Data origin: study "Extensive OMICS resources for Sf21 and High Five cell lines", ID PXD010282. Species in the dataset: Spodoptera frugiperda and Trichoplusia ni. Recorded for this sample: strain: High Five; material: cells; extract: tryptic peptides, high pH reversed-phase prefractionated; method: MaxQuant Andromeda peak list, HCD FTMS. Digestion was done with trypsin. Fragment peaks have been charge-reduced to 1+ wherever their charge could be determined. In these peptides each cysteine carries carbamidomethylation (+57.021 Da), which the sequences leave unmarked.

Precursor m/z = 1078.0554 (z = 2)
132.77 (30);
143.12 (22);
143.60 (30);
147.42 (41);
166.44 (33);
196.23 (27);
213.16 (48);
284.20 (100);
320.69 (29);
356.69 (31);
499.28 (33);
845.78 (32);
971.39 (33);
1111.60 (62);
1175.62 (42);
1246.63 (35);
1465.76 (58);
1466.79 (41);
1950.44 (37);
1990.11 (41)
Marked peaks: 213.16 = b2; 284.20 = b3; 1175.62 = y11; 1246.63 = y12; 1465.76 = y15-CH4SO
Matches:
- VLAVQDPADAPAGM(+15.99)SDILLSR - toss-up, 60%